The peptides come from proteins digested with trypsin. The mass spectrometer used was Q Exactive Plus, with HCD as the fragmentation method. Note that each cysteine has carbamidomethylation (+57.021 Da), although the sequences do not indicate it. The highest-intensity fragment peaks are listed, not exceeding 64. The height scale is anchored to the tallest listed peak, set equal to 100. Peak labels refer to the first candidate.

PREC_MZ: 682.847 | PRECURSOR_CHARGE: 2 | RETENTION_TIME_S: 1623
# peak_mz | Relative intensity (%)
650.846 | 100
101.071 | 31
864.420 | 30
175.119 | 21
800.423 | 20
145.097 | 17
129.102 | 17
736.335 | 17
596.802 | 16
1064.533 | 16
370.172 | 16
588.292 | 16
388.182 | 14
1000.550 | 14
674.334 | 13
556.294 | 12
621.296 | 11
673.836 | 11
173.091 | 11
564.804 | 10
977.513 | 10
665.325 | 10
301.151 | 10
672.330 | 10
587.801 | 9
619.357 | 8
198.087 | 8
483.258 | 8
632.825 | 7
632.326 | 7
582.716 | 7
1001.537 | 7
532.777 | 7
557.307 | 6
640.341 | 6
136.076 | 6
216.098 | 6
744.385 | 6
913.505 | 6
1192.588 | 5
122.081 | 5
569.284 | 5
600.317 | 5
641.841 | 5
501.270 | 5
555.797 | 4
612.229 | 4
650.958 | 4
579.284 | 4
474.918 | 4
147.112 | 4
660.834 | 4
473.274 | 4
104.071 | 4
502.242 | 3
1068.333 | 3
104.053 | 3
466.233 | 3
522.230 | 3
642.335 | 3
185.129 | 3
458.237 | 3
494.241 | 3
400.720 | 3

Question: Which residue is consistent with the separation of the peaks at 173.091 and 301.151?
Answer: The residue mass of glutamine (Q) is 128.059, which matches the gap of 128.060.

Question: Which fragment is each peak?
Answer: 175.119 y1, 522.230 y4, 621.296 y5, 736.335 y6, 864.420 y7, 977.513 y8, 1064.533 y9, 532.777 y9++, 1192.588 y10, 596.802 y10++, 632.326 y11++, 173.091 b2, 301.151 b3, 388.182 b4, 501.270 b5, 744.385 b7, 458.237 y4-CH4SO, 557.307 y5-CH4SO, 672.330 y6-CH4SO, 800.423 y7-CH4SO, 913.505 y8-CH4SO, 564.804 y10-CH4SO++, 587.801 y10-H2O++, 588.292 y10-NH3++, 600.317 y11-CH4SO++, 370.172 b4-H2O, 483.258 b5-H2O, 145.097 a2, 473.274 a5, 650.846 p-CH4SO++, 673.836 p-H2O++, 674.334 p-NH3++, 198.087 int. QS-H2O, 216.098 int. QS, 101.071 immonium Q, 104.053 immonium M, 632.825 y11++ M+1

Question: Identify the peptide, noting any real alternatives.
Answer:
1) TAQSIKDVM(ox)AER, probability 99%

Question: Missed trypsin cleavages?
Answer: Missed cleavage count: 1; located after K6.

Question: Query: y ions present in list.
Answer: y1, y4, y5, y6, y7, y8, y9, y10 and y11.

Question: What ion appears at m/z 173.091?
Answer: What appears at m/z 173.091 is b2, namely the first 2 residues (TA), charge 1+.

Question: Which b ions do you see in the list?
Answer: b2, b3, b4, b5 and b7.